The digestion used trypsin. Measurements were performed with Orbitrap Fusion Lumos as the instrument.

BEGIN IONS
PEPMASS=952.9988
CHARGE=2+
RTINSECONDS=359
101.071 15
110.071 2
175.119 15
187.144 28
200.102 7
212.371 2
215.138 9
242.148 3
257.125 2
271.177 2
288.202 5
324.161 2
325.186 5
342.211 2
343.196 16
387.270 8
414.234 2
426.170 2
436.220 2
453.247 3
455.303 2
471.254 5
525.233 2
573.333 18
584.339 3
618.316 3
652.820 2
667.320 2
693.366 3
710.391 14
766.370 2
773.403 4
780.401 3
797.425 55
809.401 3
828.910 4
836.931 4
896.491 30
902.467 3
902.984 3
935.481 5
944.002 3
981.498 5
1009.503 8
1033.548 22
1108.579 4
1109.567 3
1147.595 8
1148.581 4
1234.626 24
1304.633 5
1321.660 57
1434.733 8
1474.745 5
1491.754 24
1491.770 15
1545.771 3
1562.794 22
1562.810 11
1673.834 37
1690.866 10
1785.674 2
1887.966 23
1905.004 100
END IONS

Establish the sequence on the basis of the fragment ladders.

At charge 2+, a precursor m/z of 952.9988 gives a neutral mass of 1903.983 Da.

Stepping through the y ions from the C-terminus, beginning from water plus a proton (19.018):
y1 175.119: +156.101 = R
y2 288.202: +113.083 = L/I
y3 387.270: +99.068 = V
y ion 573.333: +186.063 = a gap consistent with W, or A + D, or E + G
y ion 710.391: +137.058 = H
y ion 797.425: +87.034 = S
y ion 896.491: +99.066 = V
y ion 1033.548: +137.057 = H
y ion 1147.595: +114.047 = N
y ion 1234.626: +87.031 = S
y ion 1321.660: +87.034 = S
y ion 1434.733: +113.073 = L/I
y ion 1491.770: +57.037 = G
y ion 1562.810: +71.040 = A
y ion 1690.866: +128.056 = Q
Last y ion to MH+: 214.12 = a gap consistent with L/I + T

Reading from the N-terminal end, the b series starts at a proton (1.007):
b2 215.138: +214.131 = a gap consistent with L/I + T
b3 343.196: +128.058 = Q
b4 414.234: +71.038 = A
b5 471.254: +57.020 = G
b6 584.339: +113.085 = L/I
b ion 1009.503: +425.164 = a gap, not read here
b ion 1108.579: +99.076 = V

Sequence with mass gaps: [214.131 Da]QAGLSSNHVSH[186.063 Da]VLR. Leu and Ile weigh the same, so both are written L.

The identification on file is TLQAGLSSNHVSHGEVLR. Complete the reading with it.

TL accounts for the 214.131 gap (calc. 214.132).
GE accounts for the 186.063 gap (calc. 186.064).
Calculated mass 1903.986 Da; observed 1903.983 Da.

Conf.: 0.99
Peak annotations: [(1321.660, "y12"), (797.425, "y7"), (1673.834, "y16-NH3"), (896.491, "y8"), (187.144, "a2"), (1234.626, "y11"), (1033.548, "y9"), (573.333, "y5"), (343.196, "b3"), (1491.770, "y14"), (175.119, "y1"), (101.071, "imm. Q"), (710.391, "y6"), (1562.810, "y15"), (1690.866, "y16"), (215.138, "b2"), (1434.733, "y13"), (1009.503, "b10"), (1147.595, "y10"), (387.270, "y3"), (200.102, "QA internal"), (288.202, "y2"), (325.186, "b3-H2O"), (1474.745, "y14-NH3"), (471.254, "b5"), (1304.633, "y12-NH3"), (836.931, "y16-H2O^2+"), (1108.579, "b11"), (242.148, "LQ internal"), (780.401, "y7-NH3"), (453.247, "b5-H2O"), (693.366, "y6-NH3"), (944.002, "p-H2O^2+"), (902.467, "y17^2+"), (584.339, "b6"), (809.401, "b16^2+"), (1545.771, "y15-NH3"), (652.820, "y12-NH3^2+"), (110.071, "imm. H"), (426.170, "SSNH internal"), (257.125, "QAG internal"), (271.177, "y2-NH3"), (414.234, "b4")]